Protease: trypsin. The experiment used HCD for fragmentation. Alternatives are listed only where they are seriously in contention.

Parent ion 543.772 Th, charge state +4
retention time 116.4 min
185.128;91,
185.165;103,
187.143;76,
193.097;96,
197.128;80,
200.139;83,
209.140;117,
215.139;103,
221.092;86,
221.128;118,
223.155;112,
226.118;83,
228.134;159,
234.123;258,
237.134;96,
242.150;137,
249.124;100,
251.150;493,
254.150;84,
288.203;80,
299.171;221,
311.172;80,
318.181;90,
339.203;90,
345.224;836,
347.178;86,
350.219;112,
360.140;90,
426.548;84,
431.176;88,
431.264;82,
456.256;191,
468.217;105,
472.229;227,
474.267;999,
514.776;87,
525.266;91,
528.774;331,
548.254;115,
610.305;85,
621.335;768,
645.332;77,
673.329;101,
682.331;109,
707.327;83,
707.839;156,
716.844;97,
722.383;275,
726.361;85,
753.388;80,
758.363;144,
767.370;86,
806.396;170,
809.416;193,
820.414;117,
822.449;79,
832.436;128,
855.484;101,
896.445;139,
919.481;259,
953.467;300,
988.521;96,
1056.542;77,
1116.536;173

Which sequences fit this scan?
IHVM(ox)SHVVHYGSSTFEGIR
Probability: 99%

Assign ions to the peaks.
288.203  y2
345.224  y3
474.267  y4
621.335  y5
311.172  y5++
722.383  y6
809.416  y7
896.445  y8
953.467  y9
1116.536  y10
726.361  y13++
251.150  b2
350.219  b3
820.414  b7
919.481  b8
1056.542  b9
528.774  b9++
610.305  b10++
682.331  b12++
456.256  y4-H2O
855.484  b8-CH4SO
673.329  b12-H2O++
716.844  b13-H2O++
767.370  b14-H2O++
223.155  a2
193.097  int(YG-CO)
209.140  int(HV-CO)
221.092  int(YG)
221.128  int(TF-CO)
237.134  int(HV)
249.124  int(TF)

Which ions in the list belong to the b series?
b2, b3, b7, b8, b9, b10 and b12.

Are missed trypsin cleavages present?
None.